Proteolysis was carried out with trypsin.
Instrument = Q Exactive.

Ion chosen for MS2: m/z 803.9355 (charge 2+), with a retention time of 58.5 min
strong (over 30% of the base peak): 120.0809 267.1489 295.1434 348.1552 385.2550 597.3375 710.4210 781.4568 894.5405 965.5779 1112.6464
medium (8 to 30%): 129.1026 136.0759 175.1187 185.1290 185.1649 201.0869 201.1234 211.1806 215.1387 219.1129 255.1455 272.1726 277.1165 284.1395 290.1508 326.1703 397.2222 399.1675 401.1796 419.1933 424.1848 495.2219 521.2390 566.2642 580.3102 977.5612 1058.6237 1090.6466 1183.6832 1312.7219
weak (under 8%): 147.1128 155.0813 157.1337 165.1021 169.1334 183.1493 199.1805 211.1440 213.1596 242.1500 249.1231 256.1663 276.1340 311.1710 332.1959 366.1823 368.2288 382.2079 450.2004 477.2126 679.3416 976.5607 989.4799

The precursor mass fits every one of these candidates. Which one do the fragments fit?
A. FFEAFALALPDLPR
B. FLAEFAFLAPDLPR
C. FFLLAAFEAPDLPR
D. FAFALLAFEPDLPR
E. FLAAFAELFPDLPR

The peptide is FFEAFALALPDLPR (A). b and y ions that find a matching peak: 14 for A, 7 for B, 6 for C, 6 for D and 5 for E.

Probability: 0.99
Ions assigned:
| m/z | ion |
|---|---|
| 120.0809 | immonium F |
| 597.3375 | y5 |
| 781.4568 | y7 |
| 385.2550 | y3 |
| 965.5779 | y9 |
| 267.1489 | a2 |
| 894.5405 | y8 |
| 295.1434 | b2 |
| 710.4210 | y6 |
| 1112.6464 | y10 |
| 348.1552 | FEA internal |
| 175.1187 | y1 |
| 272.1726 | y2 |
| 424.1848 | b3 |
| 1183.6832 | y11 |
| 1312.7219 | y12 |
| 255.1455 | y2-NH3 |
| 495.2219 | b4 |
| 277.1165 | FE internal |
| 290.1508 | AFA internal |
| 219.1129 | AF internal |
| 201.0869 | EA internal |
| 580.3102 | y5-NH3 |
| 326.1703 | LPD internal |
| 185.1290 | AL internal |
| 419.1933 | EAFA internal |
| 368.2288 | y3-NH3 |
| 157.1337 | AL-CO internal |
| 211.1440 | LP internal |
| 183.1493 | LP-CO internal |
| 332.1959 | FAL internal |
| 249.1231 | FE-CO internal |
| 477.2126 | b4-H2O |
| 256.1663 | ALA internal |